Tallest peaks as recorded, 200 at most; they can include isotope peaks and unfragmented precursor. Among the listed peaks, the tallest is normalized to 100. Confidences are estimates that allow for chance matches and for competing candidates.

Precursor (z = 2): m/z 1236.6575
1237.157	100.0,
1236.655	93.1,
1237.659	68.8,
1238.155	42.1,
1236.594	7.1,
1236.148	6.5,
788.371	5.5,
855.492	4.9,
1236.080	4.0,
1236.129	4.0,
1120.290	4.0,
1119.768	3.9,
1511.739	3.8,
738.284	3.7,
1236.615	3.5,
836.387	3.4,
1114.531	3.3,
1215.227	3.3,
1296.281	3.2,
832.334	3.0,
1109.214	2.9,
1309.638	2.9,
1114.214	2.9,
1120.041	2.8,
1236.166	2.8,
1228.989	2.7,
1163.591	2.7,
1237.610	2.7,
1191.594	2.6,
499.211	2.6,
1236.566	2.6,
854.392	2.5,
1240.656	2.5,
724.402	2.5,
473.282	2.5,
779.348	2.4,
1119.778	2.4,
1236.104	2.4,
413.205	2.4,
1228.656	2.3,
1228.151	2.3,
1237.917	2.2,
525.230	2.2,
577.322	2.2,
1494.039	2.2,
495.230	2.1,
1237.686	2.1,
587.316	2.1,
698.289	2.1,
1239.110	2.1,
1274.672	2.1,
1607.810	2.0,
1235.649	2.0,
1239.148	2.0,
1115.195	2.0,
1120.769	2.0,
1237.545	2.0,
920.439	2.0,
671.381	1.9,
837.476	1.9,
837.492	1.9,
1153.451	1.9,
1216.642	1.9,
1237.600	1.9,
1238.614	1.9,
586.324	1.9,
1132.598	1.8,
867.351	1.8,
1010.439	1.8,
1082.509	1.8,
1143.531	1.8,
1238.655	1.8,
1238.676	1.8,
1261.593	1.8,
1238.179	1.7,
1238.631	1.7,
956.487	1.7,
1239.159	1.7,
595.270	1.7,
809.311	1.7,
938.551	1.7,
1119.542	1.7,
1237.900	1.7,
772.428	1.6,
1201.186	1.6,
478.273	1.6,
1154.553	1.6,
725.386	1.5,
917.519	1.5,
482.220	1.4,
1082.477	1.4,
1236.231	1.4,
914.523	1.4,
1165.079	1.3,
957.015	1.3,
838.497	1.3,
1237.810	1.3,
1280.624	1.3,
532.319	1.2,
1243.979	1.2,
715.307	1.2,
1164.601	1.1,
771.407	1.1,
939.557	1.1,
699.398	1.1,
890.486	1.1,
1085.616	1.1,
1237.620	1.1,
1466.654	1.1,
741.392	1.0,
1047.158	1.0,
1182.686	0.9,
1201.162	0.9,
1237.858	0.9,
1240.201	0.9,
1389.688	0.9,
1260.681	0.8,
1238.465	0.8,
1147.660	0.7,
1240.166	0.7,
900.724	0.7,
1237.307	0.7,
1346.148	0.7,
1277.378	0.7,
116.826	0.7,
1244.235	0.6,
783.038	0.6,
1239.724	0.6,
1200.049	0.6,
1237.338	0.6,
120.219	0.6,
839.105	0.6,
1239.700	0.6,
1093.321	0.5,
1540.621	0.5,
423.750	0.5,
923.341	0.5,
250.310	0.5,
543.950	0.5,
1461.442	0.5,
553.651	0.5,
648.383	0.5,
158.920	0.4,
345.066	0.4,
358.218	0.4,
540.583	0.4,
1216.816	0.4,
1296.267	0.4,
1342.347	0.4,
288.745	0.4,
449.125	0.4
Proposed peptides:
#1 KYSVVFITFNETSTGVLNPLDK, probability 90%
Modified residues: none | Intensity explained: 39% | Backbone bonds with an ion: 9 of 21 | Residues the ladder does not order: K1-V4, V5-F6, N10-T14, G15-V16, N18-D21
Identified fragments: b4 478.273 | y5 586.324 | y6 699.398 | b6 724.402 | y8-H2O 837.476 | b7 837.492 | b7 13C 838.497 | y8 855.492 | b8 938.551 | b8 13C 939.557 | b9 1085.616 | b21(2+) 1163.591 | precursor-NH3(2+) 1228.151 | precursor-NH3(2+) 13C 1228.656 | precursor(2+) 1236.655 | precursor(2+) 13C 1237.157

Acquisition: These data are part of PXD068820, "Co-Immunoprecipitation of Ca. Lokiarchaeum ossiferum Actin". The material is from Candidatus Lokiarchaeum ossiferum. Sample details: material: formaldehyde-crosslinked cell lysate; treatment: IgG beads (control); extract: immunoprecipitation, on-bead digest. Cleaved with trypsin. The instrument was timsTOF HT.